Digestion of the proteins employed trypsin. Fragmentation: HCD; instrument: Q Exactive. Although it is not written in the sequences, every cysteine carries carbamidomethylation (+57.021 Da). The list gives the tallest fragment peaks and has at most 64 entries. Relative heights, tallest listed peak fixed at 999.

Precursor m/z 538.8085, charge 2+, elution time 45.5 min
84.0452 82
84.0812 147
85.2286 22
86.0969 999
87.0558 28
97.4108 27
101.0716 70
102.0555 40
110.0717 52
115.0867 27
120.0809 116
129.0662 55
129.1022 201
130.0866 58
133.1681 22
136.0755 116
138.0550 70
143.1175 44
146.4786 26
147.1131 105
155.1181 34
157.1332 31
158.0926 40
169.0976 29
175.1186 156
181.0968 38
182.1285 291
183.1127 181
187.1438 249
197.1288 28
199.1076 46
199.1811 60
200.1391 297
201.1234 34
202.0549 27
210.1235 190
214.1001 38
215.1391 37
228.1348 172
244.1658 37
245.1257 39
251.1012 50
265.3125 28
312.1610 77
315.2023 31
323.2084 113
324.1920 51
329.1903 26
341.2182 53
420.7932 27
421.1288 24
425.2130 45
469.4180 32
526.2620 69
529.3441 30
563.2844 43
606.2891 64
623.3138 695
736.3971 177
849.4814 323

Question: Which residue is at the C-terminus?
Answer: Arginine, R.

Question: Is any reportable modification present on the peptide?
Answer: Negative.

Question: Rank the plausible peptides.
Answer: QVILPTYSR - high, 99%

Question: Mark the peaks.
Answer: 175.1186 -> y1, 425.2130 -> y3, 526.2620 -> y4, 623.3138 -> y5, 312.1610 -> y5^2, 736.3971 -> y6, 849.4814 -> y7, 228.1348 -> b2, 341.2182 -> b3, 158.0926 -> y1-17, 245.1257 -> y2-17, 606.2891 -> y5-17, 210.1235 -> b2-18, 323.2084 -> b3-18, 324.1920 -> b3-17, 101.0716 -> a1, 200.1391 -> a2, 181.0968 -> PT-18 internal, 199.1076 -> PT internal, 251.1012 -> YS internal, 84.0452 -> Imm-Q-17, 86.0969 -> Imm-L/I, 136.0755 -> Imm-Y

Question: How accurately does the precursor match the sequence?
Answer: Compared with the calculated m/z (538.8086), the error amounts to -0.1 ppm.